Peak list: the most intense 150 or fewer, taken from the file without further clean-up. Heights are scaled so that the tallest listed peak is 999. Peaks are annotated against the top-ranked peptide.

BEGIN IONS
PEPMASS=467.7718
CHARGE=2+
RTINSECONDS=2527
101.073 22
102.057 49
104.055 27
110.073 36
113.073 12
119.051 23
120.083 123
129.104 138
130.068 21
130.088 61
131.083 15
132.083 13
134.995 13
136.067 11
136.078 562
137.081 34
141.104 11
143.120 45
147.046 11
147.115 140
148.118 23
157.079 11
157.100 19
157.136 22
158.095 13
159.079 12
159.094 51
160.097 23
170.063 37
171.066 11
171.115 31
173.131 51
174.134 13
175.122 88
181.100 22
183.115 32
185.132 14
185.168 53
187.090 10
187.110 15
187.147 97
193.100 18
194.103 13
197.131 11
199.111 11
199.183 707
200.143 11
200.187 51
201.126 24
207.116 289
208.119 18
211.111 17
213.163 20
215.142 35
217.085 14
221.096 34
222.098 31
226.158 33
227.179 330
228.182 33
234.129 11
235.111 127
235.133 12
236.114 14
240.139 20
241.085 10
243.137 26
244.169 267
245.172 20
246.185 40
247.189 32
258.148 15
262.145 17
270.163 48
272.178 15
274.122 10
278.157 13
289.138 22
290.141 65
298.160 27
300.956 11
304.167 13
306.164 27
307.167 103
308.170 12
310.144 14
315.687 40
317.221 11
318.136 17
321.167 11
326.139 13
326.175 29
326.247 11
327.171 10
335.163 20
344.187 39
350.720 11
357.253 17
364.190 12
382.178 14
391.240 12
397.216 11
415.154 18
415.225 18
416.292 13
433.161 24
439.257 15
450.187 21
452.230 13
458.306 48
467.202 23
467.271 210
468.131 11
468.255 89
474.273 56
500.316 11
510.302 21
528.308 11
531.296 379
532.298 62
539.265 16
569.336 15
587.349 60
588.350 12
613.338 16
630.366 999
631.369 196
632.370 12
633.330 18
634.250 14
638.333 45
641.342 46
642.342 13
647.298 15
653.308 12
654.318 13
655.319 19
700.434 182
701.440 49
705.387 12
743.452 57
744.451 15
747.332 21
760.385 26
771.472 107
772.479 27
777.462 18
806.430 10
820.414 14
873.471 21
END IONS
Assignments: 102.06 (immonium E), 129.10 (y1-H2O), 130.09 (y1-NH3), 136.08 (immonium Y), 137.08 (immonium Y isotope), 147.12 (y1), 148.12 (y1 isotope), 207.12 (a2), 208.12 (a2 isotope), 226.16 (y2-H2O), 235.11 (b2), 236.11 (b2 isotope), 244.17 (y2), 245.17 (y2 isotope), 326.18 (LET-H2O internal), 344.19 (LET internal), 350.72 (y6^2), 357.25 (y3), 415.23 (ALET internal), 458.31 (y4), 569.34 (y5-H2O), 587.35 (y5), 588.35 (y5 isotope), 700.43 (y6), 701.44 (y6 isotope), 771.47 (y7), 772.48 (y7 isotope)
Possible sequences:
1. YALETLPK 0.99
Calculated monoisotopic mass: 933.5171 Da
Error: +12.7 ppm
Explained intensity: 29%
Bonds covered: 7 of 7
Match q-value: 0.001
Measured neutral mass: 933.529 Da

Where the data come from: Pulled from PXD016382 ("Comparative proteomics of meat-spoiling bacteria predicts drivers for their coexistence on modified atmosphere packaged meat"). Conditions of this sample: material: bacterial cells; medium: meat simulation medium; time: exponential growth phase. The digesting enzyme was trypsin. Instrument: Q Exactive HF-X; fragmentation: HCD.